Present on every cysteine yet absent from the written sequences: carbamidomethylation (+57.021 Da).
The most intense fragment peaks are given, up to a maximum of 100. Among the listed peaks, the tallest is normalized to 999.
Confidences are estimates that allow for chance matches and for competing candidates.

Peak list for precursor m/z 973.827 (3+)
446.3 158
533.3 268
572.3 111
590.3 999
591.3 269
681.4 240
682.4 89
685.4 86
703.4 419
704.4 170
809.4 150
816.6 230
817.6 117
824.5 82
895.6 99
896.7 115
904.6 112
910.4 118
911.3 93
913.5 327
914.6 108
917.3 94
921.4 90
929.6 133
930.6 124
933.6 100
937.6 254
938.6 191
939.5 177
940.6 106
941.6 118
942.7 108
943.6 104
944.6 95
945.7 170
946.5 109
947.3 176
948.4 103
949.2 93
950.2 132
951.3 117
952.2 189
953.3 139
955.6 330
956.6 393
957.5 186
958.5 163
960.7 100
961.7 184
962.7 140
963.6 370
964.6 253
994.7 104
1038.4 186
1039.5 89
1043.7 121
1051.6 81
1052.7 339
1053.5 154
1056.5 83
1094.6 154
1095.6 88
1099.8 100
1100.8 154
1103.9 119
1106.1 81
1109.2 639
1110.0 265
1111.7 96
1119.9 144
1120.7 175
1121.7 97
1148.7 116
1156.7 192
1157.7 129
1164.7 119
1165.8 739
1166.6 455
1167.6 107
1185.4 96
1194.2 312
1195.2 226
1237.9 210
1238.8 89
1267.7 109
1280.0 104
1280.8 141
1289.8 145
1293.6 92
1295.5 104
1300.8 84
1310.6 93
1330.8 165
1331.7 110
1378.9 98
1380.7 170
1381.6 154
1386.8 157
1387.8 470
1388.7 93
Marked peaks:
446.3  y4
533.3  y5
590.3  y6
703.4  y7
816.6  y8
963.6  y9
1094.6  y10
941.6  y17++
681.4  b6
809.4  b7
937.6  b8
1166.6  b10
1380.7  b12
913.5  b16++
1052.7  b18++
1109.2  b19++
1165.8  b20++
1194.2  b21++
1237.9  b22++
1330.8  b24++
572.3  y6-H2O
685.4  y7-H2O
591.3  y6 M+1
682.4  b6 M+1
704.4  y7 M+1
817.6  y8 M+1
938.6  b8 M+1
964.6  y9 M+1
1095.6  y10 M+1
1167.6  b10 M+1
1381.6  b12 M+1
Hits:
1. ITQPQIQQTQDVTQDTMFLLGSDALK 99%
Modifications: none | Calculated mass: 2918.4695 Da | Share of listed intensity explained: 47% | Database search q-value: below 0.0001

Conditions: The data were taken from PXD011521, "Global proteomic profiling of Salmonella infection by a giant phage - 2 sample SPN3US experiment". The enzyme used for digestion was trypsin. What were the spectra measured on? LTQ Orbitrap Velos. Low-resolution MS/MS; allow 0.5 m/z on fragment masses.